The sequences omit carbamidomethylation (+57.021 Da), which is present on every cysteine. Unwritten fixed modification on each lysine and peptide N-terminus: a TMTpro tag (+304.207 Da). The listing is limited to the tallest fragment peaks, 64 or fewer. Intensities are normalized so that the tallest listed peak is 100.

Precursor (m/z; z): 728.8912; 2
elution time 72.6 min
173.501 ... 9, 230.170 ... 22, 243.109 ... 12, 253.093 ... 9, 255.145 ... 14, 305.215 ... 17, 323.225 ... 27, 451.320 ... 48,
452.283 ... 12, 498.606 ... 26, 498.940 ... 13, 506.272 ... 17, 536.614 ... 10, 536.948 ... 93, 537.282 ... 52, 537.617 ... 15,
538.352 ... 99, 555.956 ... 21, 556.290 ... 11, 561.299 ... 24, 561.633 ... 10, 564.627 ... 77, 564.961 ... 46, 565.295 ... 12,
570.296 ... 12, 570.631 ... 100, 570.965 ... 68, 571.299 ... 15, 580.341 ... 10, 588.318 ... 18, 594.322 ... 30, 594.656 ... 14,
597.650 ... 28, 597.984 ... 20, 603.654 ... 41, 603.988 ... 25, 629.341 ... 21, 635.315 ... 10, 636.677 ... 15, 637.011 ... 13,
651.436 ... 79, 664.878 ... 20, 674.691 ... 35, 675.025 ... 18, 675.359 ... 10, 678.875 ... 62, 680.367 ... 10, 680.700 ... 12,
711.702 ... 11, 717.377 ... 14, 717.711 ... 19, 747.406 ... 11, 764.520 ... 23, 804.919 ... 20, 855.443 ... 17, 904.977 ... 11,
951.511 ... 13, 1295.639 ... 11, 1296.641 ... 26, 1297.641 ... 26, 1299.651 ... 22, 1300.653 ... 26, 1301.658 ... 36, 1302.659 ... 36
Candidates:
1) FQLEEFSPR, 0.90
Precursor error: -0.3 ppm | Cleavages seen: 4 of 8 | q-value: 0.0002
Explained peaks:
- y2-NH3, 255.145
- tag ion, 305.215
- b1, 452.283
- y4, 506.272
- b2, 580.341
- y5, 635.315
- b5, 951.511

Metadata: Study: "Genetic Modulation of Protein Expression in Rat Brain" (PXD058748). Derived from Rattus norvegicus. The sample: material: whole brain. Proteolysis: trypsin. Instrument: Orbitrap Fusion, HCD.